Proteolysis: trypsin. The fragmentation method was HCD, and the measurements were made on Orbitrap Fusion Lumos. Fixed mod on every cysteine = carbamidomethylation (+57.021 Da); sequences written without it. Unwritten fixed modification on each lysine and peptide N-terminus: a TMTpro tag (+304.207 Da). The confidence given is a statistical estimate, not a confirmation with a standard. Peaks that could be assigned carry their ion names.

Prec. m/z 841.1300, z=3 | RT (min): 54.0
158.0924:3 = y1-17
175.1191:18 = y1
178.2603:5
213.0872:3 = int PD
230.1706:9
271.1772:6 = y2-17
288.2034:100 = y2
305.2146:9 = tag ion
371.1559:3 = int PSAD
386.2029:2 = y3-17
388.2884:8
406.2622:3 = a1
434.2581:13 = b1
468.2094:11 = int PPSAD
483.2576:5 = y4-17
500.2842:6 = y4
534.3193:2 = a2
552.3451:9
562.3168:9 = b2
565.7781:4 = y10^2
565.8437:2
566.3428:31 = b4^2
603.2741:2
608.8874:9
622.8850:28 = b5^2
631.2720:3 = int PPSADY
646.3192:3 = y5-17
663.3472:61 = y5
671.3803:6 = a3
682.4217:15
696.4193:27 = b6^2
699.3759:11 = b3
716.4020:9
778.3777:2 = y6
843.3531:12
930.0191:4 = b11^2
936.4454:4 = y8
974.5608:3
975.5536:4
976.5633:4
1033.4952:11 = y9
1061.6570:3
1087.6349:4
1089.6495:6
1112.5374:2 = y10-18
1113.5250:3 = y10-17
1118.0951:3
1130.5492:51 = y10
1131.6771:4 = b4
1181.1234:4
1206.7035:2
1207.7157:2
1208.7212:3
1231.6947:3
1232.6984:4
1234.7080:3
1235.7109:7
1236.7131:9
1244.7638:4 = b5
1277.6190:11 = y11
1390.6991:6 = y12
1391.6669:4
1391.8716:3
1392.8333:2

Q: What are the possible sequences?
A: EQHKLFPPSADYPDLR (99%)

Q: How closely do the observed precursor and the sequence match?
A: The calculated m/z comes out at 841.1280, for an error of +2.4 ppm.

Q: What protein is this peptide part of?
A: Creatine kinase S-type, mitochondrial (Ckmt2, Q6P8J7), residues 43 to 58.